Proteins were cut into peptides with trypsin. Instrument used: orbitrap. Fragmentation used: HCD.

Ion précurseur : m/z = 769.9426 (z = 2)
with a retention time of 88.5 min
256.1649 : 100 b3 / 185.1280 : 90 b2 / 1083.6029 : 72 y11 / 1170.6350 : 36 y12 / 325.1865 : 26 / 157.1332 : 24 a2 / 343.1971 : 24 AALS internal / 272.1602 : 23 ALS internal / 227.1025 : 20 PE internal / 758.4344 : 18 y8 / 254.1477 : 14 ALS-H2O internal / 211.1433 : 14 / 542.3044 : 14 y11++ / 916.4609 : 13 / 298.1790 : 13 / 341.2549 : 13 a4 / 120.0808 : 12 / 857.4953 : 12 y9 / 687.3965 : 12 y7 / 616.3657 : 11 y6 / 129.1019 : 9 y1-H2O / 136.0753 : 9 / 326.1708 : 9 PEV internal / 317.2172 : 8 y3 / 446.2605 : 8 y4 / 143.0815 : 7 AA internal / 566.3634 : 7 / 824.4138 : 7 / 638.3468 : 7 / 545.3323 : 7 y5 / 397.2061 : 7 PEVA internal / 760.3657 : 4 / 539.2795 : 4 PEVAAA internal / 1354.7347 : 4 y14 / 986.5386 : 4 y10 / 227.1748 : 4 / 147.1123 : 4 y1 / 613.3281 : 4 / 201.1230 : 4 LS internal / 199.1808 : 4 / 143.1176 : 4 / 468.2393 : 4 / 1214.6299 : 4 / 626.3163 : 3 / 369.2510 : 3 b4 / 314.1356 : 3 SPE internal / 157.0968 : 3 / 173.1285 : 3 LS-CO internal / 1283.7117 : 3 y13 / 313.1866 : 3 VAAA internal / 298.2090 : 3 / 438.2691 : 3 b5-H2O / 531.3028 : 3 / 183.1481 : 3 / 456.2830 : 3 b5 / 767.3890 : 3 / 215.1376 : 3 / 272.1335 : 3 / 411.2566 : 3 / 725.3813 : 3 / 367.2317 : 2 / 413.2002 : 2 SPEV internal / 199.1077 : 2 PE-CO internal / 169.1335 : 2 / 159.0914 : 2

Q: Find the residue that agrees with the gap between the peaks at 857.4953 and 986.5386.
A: That is a gap of 129.0433, so it matches glutamate (E) (residue mass 129.0426).

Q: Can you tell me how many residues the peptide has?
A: 16 residues long.

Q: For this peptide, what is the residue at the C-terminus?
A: Lysine, written K.

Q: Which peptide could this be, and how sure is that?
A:
1. IAALSPEVAAAVEGLK, probability 0.99